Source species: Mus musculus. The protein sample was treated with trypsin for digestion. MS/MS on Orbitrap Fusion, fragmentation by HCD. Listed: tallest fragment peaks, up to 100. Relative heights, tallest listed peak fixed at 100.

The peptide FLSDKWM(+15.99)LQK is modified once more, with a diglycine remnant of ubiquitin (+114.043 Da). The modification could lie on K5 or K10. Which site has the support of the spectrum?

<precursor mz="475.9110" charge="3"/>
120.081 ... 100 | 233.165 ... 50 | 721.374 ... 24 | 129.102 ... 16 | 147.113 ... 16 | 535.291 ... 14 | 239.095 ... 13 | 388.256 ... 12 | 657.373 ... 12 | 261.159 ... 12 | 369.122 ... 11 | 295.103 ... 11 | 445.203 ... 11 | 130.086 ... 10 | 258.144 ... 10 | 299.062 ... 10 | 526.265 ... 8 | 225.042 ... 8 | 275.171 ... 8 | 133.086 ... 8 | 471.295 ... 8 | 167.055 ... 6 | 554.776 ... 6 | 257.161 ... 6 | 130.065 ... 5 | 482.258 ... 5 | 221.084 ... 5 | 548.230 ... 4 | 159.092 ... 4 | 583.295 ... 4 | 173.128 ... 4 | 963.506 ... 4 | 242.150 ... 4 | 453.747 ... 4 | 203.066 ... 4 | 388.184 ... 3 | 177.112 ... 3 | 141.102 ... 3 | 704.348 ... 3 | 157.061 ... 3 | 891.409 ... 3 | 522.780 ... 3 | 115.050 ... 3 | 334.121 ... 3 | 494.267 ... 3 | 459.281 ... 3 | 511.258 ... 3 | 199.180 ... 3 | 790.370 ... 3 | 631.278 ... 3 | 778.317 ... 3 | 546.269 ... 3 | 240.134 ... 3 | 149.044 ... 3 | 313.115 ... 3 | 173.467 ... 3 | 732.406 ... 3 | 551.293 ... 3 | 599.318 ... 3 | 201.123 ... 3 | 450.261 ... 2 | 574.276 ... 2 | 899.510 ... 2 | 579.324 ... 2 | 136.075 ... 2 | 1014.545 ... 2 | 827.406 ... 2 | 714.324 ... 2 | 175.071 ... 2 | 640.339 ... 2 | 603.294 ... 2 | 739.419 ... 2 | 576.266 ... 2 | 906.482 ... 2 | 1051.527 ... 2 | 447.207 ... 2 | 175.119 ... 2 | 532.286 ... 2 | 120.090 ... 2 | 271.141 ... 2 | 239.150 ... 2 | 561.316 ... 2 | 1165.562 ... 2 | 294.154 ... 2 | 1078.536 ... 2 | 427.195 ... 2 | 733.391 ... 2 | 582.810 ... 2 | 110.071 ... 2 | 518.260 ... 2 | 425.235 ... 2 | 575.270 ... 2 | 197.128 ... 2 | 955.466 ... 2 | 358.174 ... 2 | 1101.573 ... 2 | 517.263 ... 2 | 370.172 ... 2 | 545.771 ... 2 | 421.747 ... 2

The modification lies on K5, hence FLSDK(+114.04)WM(+15.99)LQK. Ion(s) y1 at 147.113, y4 at 535.291 and y5 at 721.374: match for K5, no match for K10.

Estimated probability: 99%
Fragment matches: {"Imm-F": 120.081, "a2": 233.165, "y5": 721.374, "y1-H2O": 129.102, "y1": 147.113, "y4": 535.291, "y3": 388.256, "y5-CH4SO": 657.373, "b2": 261.159, "b4-H2O": 445.203, "y1-NH3": 130.086, "y2-NH3": 258.144, "y2": 275.171, "y4-CH4SO": 471.295, "y2-H2O": 257.161, "y6^2": 482.258, "Imm-W": 159.092, "y8^2": 583.295, "LS-CO internal": 173.128, "y6": 963.506, "LQ internal": 242.150, "SD internal": 203.066, "y5-NH3": 704.348, "WM(+15.99) internal": 334.121, "LS internal": 201.123, "y6-CH4SO^2": 450.261, "y8-H2O^2": 574.276, "y6-CH4SO": 899.510, "SD-CO internal": 175.071, "WM(+15.99)L internal": 447.207, "y8": 1165.562, "y7": 1078.536, "y4-NH3": 518.260, "DK(+114.04) internal": 358.174, "y8-CH4SO": 1101.573}